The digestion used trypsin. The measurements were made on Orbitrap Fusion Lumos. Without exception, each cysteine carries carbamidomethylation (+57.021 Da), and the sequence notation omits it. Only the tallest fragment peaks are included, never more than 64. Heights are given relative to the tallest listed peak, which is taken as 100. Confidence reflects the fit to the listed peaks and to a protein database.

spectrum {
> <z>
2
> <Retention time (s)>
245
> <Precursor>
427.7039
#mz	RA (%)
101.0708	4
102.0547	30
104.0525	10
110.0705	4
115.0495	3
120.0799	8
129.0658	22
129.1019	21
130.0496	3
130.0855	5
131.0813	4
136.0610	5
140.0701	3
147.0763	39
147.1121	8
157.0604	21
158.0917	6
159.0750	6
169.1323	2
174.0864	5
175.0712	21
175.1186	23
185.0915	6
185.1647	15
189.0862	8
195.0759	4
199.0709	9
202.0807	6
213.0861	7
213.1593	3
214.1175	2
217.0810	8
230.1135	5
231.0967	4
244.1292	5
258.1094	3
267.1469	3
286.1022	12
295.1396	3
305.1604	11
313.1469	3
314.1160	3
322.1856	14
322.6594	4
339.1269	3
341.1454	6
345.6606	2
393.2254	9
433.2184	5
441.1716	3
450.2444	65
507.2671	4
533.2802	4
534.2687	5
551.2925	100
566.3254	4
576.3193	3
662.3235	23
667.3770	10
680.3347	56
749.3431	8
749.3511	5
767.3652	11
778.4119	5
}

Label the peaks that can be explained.
101.0708 -> int(GA-CO); 102.0547 -> E immonium; 120.0799 -> F immonium; 129.0658 -> int(GA); 131.0813 -> int(TG-CO); 147.0763 -> a2; 157.0604 -> b2-H2O; 158.0917 -> y1-NH3; 159.0750 -> int(TG); 175.0712 -> b2; 175.1186 -> y1; 189.0862 -> int(SE-CO); 199.0709 -> int(SE-H2O); 213.0861 -> int(ET-H2O); 217.0810 -> int(SE); 230.1135 -> int(TGA); 231.0967 -> int(ET); 267.1469 -> y5-H2O^2; 286.1022 -> b3-H2O; 305.1604 -> y2-NH3; 322.1856 -> y2; 393.2254 -> y3; 433.2184 -> y4-NH3; 450.2444 -> y4; 533.2802 -> y5-H2O; 534.2687 -> y5-NH3; 551.2925 -> y5; 662.3235 -> y6-H2O; 680.3347 -> y6; 749.3511 -> y7-H2O; 767.3652 -> y7

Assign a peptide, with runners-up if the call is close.
SSETGAFR (confidence 99%)

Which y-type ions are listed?
y1, y2, y3, y4, y5, y6 and y7.

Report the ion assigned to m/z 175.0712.
m/z 175.0712 corresponds to b2, i.e. the first 2 residues (SS), charge 1+.